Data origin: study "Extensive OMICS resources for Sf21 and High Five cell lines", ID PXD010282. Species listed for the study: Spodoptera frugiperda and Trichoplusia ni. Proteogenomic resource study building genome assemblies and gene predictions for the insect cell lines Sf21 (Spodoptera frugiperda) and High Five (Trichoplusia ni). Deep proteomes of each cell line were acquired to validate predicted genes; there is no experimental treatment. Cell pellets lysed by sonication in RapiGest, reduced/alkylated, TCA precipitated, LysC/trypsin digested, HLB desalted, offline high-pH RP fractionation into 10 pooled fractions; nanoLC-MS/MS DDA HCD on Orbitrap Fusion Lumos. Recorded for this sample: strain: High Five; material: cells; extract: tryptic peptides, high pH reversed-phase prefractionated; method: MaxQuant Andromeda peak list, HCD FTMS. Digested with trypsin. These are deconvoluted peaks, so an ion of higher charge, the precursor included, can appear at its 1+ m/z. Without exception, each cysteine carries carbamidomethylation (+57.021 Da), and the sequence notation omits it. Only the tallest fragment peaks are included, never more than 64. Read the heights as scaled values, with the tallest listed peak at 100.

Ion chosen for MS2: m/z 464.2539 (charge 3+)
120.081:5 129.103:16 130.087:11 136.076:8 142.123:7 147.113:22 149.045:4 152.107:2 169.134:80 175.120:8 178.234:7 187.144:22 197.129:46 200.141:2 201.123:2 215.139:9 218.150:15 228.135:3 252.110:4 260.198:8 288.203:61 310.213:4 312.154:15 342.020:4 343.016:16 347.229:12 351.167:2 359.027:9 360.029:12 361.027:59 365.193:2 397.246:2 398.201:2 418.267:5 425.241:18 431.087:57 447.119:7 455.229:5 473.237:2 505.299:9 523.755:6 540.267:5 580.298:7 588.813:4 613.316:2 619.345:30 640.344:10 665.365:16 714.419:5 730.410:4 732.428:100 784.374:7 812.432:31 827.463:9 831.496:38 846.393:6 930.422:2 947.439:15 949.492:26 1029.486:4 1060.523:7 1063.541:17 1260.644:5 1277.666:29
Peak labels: 120.081 [Imm-F] | 129.103 [y1-H2O] | 130.087 [y1-NH3] | 136.076 [Imm-Y] | 147.113 [y1] | 187.144 [a2] | 197.129 [b2-H2O] | 200.141 [y2-H2O] | 201.123 [y2-NH3] | 215.139 [b2] | 218.150 [y2] | 310.213 [b3-H2O] | 365.193 [int LNH] | 425.241 [b4-NH3] | 523.755 [y9-NH3(2+)] | 580.298 [y10-NH3(2+)] | 588.813 [y10(2+)] | 665.365 [y6] | 812.432 [y7] | 949.492 [y8] | 1060.523 [b9] | 1063.541 [y9] | 1260.644 [y11-NH3] | 1277.666 [y11]
Sequences that fit: {"LTLNHFGNYLAK": "almost certain"}
Modifications: none; Molecular formula: C65H99N17O17; Calculated mass: 1389.7405 Da; Precursor mass error: -0.4 ppm; Cleavages seen: 9 of 11; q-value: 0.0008; Order taken from the database: G7-Y9